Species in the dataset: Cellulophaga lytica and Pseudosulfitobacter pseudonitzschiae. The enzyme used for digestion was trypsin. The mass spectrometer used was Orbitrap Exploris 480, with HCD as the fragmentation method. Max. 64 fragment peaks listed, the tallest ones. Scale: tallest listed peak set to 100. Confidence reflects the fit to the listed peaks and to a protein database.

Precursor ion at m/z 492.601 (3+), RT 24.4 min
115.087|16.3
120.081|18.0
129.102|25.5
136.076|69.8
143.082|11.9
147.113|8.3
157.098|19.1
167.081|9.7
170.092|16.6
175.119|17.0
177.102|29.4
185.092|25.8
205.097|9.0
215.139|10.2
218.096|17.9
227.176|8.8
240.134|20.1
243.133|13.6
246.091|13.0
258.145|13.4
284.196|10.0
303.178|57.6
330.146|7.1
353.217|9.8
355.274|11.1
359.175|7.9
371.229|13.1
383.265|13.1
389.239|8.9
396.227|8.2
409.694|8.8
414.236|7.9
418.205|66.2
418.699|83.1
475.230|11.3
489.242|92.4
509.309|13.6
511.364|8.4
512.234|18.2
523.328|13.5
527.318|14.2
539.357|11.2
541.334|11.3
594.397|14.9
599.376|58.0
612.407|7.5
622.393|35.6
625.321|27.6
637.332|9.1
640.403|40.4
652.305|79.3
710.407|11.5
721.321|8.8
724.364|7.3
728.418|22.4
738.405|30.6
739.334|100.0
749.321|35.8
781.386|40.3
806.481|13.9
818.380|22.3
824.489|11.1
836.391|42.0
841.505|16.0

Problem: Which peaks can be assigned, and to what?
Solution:
  739.334 y_7
  489.242 y_5
  418.699 y_8++
  652.305 y_6
  136.076 immonium Y
  418.205 y_4
  303.178 y_3
  836.391 y_8
  640.403 b_6
  622.393 b_6-H2O
  185.092 int. PS
  129.102 int. GV-CO
  818.380 y_8-H2O
  240.134 b_2-H2O
  157.098 int. GV
  175.119 y_1
  806.481 b_8-H2O
  523.328 b_5-H2O
  258.145 b_2
  371.229 b_3
  383.265 int. ILGV
  541.334 b_5
  824.489 b_8
  284.196 int. ILG
  353.217 b_3-H2O
  167.081 int. PS-H2O
  409.694 y_8-H2O++
  227.176 int. IL
  721.321 y_7-H2O
  612.407 a_6

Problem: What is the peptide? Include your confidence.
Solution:
* EKILGVPSYADAGR (confidence 0.99)
Likely also present: NMLISYDK/2 at m/z 492.25, with y_1 147.113, b_2 246.091, b_3 359.175, y_4 512.234, y_5 625.321, y_6 738.405